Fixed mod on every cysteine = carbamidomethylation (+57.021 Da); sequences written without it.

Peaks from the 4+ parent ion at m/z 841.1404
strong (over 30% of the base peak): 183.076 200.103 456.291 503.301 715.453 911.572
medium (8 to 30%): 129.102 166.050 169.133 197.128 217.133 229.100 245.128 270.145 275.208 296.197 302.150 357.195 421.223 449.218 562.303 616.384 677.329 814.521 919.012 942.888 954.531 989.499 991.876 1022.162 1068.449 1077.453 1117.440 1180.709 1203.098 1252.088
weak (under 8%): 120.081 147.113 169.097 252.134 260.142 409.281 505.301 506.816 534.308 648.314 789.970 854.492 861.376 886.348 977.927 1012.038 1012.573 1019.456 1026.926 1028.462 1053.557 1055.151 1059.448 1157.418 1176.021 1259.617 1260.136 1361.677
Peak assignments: 147.113 (y1 +K), 275.208 (y2 +K), 503.301 (y4 +PM), 616.384 (y5 +I), 715.453 (y6 +V), 814.521 (y7 +V), 911.572 (y8 +P), 456.291 (y8++), 506.816 (y9++ +T), 1180.709 (y11 +PA), 789.970 (y14++ +ERI), 854.492 (y15++ +E), 919.012 (y16++ +E), 954.531 (y17++ +A), 1012.038 (y18++ +D), 200.103 (b2 +AQ), 648.314 (b6), 129.102 (y1-H2O), 1053.557 (y19-H3PO4++), 1252.088 (y22-H3PO4++), 183.076 (b2-NH3), 169.097 (int. PA), 169.133 (int. PV-CO), 197.128 (int. PV), 217.133 (int. PF-CO), 229.100 (int. PM), 245.128 (int. PF), 252.134 (int. PAT-H2O), 260.142 (int. MK), 270.145 (int. PAT), 296.197 (int. PVV), 302.150 (int. PFG), 357.195 (int. PMK), 409.281 (int. PVVI), 449.218 (int. PFGF), 562.303 (int. PFGFI), 677.329 (int. PFGFID), 120.081 (imm(F))
Potential peptides:
- AQPFGFIDS[Phospho]DT[Phospho]DAEEERIPATPVVIPMKK (prob. 99%)
Modified residues: phosphorylation on S9 and phosphorylation on T11 | Chemical formula: C143H227N35O52P2S | Error: -1.9 ppm | Share of listed intensity explained: 78% | Backbone bonds with an ion: 16 of 28 | Protein: Mediator of DNA damage checkpoint protein 1 (MDC1, Q14676) | Protein positions: 321-349 | Precursor neutral mass: 3360.532 Da | Order not fixed by the main ion series: A1-Q2, P3-F6, I7-T11, E16-I18, P19-A20, P26-M27

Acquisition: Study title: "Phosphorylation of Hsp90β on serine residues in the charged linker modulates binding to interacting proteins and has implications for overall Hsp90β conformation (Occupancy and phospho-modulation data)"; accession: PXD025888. Material from Homo sapiens was analysed. Mass spectrometer used: Orbitrap Fusion.